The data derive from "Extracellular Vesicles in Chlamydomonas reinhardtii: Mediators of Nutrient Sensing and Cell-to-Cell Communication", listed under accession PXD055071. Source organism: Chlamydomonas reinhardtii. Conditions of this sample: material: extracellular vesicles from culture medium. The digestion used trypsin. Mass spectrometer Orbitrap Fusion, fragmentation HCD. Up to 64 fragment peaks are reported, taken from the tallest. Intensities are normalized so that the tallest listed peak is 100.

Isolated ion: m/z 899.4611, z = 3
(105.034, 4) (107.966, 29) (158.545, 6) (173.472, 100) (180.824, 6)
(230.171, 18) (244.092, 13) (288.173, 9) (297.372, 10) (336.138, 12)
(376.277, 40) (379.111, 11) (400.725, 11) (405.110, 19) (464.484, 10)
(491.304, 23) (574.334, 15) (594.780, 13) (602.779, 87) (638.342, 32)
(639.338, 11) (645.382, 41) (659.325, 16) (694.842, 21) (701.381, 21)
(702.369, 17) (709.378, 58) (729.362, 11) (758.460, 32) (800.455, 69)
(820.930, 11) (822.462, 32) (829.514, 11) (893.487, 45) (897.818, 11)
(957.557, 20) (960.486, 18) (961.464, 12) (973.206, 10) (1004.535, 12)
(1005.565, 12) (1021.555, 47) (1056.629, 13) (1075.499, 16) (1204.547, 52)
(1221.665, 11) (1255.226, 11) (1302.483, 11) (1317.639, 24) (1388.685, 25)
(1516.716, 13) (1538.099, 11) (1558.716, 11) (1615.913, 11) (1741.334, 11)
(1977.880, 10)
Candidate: (+229.16)-TNQQVC(+57.02)N(+0.98)ELASTVQALAM(+15.99)DK(+229.16)
Reliability: 99%
Modifications: a TMT 6/10/11-plex tag on the N-terminus, carbamidomethylation on C6, deamidation on N7, oxidation on M18 and a TMT 6/10/11-plex tag on K20
Molecular formula: C106[13C]8H192N28[15N]2O40S2
Theoretical neutral mass: 2695.3563 Da
Precursor mass error: +1.9 ppm
Cleavages seen: 15 of 19
Source protein: Pherophorin domain-containing protein (CHLRE_05g238687v5, A0A2K3DT09)
Location: 472-491
Precursor neutral mass: 2695.361 Da
Annotation:
| m/z | ion |
|---|---|
| 230.17 | tag ion |
| 376.28 | y1 |
| 405.11 | int. C(+57.02)N(+0.98)E |
| 491.30 | y2 |
| 638.34 | y3 |
| 645.38 | y4-CH4SO |
| 701.38 | b4 |
| 709.38 | y4 |
| 758.46 | y5-CH4SO |
| 800.46 | b5 |
| 822.46 | y5 |
| 893.49 | y6 |
| 957.56 | y7-CH4SO |
| 960.49 | b6 |
| 1004.54 | y7-NH3 |
| 1021.56 | y7 |
| 1056.63 | y8-CH4SO |
| 1075.50 | b7 |
| 1204.55 | b8 |
| 1221.67 | y9 |
| 1317.64 | b9 |
| 1388.69 | b10 |
| 1558.72 | b12-H2O |